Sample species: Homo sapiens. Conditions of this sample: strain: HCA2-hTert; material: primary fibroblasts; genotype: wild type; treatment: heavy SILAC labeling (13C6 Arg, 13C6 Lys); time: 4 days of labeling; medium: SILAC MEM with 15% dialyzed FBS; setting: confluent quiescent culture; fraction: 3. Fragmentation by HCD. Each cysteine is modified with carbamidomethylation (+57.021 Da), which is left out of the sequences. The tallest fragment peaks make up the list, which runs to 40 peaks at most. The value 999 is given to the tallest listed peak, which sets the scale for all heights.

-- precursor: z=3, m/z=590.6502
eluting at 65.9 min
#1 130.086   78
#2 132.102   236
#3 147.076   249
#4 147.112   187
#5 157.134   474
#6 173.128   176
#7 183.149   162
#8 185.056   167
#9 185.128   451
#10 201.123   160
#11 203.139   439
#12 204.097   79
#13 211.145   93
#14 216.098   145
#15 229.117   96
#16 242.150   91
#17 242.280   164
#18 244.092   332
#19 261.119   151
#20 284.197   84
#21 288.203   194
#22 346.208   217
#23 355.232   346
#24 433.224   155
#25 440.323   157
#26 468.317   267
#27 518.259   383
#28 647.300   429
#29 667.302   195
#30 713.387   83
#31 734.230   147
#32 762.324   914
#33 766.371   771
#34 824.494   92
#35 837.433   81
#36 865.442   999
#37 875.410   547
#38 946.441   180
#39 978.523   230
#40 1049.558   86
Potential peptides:
1. LAIGLINEALDEGDAQK 0.99
PTMs: none
Monoisotopic mass: 1768.9207 Da
Explained intensity: 53%
Cleavages seen: 10 of 16
Species: Homo sapiens
Peak annotations: y7 = 762.32 | y8 = 875.41 | a2 = 157.13 | b2 = 185.13 | y6 = 647.30 | y5 = 518.26 | b4 = 355.23 | int. NE = 244.09 | b5 = 468.32 | y3 = 346.21 | y1 = 147.11 | y9 = 946.44 | int. LD-CO = 201.12 | a5 = 440.32 | int. NE-CO = 216.10 | int. LD = 229.12 | int. AIG = 242.15 | int. IGL = 284.20 | y1-NH3 = 130.09